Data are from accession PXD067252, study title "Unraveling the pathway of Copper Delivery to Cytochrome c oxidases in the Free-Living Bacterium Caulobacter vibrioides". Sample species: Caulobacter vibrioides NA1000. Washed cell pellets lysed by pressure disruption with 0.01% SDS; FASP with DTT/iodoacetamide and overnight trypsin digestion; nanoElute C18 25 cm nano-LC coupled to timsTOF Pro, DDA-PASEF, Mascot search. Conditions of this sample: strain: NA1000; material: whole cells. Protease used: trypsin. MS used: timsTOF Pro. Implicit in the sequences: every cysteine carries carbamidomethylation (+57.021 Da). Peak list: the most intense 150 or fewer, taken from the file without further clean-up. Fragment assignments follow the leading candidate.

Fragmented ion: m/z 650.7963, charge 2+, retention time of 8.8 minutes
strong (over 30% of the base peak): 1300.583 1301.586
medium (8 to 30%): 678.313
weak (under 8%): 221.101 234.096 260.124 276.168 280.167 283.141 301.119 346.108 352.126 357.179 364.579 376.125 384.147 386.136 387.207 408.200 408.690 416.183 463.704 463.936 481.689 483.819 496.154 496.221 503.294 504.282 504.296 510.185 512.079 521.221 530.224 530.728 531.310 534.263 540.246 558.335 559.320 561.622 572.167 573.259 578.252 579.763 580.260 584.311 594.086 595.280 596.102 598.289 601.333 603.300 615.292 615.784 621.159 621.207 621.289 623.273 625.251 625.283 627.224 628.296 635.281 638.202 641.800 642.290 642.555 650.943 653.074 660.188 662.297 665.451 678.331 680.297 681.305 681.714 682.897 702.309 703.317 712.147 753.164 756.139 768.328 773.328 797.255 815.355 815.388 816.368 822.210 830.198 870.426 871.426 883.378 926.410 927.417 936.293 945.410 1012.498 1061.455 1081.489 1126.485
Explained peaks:
| m/z | ion |
|---|---|
| 276.168 | y2 |
| 357.179 | b4 |
| 463.704 | y10-H2O^2 |
| 521.221 | y11-H2O^2 |
| 530.224 | y11^2 |
| 530.728 | y11^2 iso1 |
| 534.263 | y6 |
| 579.763 | y12^2 |
| 580.260 | y12^2 iso1 |
| 595.280 | a6 |
| 621.289 | y7 |
| 623.273 | b6 |
| 641.800 | parent-H2O^2 |
| 642.290 | parent-NH3^2 |
| 662.297 | b7-H2O |
| 678.313 | y8 |
| 680.297 | b7 |
| 681.305 | b7 iso1 |
| 815.388 | y9 |
| 926.410 | y10-H2O |
| 1126.485 | b13 |
| 1300.583 | parent |
| 1301.586 | parent iso1 |
Putative peptide: AAVDEHGSGSGGTR, very high
Modifications: none | Matched intensity: 72% | From protein: 5-aminolevulinate synthase (CCNA_01417, A0A0H3C6H4) | Organism: Caulobacter vibrioides | Stretches of unproven order: G9-G12